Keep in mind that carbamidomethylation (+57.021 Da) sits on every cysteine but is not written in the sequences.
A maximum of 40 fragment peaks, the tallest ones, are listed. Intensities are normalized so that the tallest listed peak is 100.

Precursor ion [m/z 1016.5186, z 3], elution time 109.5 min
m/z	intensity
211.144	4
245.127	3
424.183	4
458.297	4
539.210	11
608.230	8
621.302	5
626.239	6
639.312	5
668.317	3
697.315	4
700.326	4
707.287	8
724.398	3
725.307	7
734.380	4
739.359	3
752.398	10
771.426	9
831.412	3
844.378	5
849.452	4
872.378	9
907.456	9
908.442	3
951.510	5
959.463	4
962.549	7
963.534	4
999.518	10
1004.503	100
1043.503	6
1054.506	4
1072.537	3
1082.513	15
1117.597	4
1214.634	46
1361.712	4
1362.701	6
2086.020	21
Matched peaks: 211.144 LP internal, 245.127 FP internal, 424.183 PPND internal, 539.210 PPNDD internal, 621.302 b6-H2O, 626.239 PPNDDS internal, 639.312 b6, 668.317 y6, 724.398 a7, 734.380 b7-H2O, 739.359 y7, 752.398 b7, 849.452 b8, 907.456 y9, 962.549 b9, 1004.503 y10, 1043.503 y20^2, 1117.597 y11, 1214.634 y12, 1361.712 y13, 2086.020 y20
Best match: ALYGSFLPIPPNDDSVFPLPPAAAYEASK, 90%
Mods: none | Molecular formula: C144H211N31O42 | Theoretical neutral mass: 3046.5328 Da | Matched intensity: 70% | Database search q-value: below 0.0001 | Protein: Urease (SMACR_02858, A0A8S8ZTU4) | Protein's organism: Sordaria macrospora | Order not shown by the fragments: A1-F6, P10-V16, P21-A22, A24-K29

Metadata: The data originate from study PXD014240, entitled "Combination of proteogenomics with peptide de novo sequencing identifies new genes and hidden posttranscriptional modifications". The analysed material came from Sordaria macrospora. Cleaved with trypsin.